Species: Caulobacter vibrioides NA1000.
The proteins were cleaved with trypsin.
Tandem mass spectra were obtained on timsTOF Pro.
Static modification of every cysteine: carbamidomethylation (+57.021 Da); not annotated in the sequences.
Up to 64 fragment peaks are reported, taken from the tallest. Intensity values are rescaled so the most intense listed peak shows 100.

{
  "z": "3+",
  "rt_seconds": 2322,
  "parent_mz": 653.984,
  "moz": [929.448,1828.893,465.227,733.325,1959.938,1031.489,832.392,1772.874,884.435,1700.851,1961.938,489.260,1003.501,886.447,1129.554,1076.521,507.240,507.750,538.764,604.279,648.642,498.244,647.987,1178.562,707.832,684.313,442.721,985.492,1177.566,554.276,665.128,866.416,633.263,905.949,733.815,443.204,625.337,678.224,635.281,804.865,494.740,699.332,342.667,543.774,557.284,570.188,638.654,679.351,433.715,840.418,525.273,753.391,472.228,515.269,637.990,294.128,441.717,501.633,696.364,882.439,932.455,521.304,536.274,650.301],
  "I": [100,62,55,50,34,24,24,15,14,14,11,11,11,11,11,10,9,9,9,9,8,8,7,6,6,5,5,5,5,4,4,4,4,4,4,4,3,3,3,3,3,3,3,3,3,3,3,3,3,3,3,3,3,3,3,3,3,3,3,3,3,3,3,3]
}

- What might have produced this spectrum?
  * MGASSLHVTFPVEDQWR - 99%

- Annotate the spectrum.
  y4-NH3++	294.128
b7++	342.667
b9-H2O++	433.715
b9++	442.721
y7++	465.227
y3-NH3	472.228
y3	489.260
b10-H2O++	507.240
y8++	538.764
y4	604.279
prec-H2O+++	647.987
b7	684.313
y5	733.325
y6	832.392
b9-H2O	866.416
b9	884.435
y15++	886.447
y16-H2O++	905.949
y7	929.448
a10	1003.501
b10	1031.489
y8	1076.521
y9	1177.566
y9 M+1	1178.562
y14	1700.851
y16	1828.893
prec	1959.938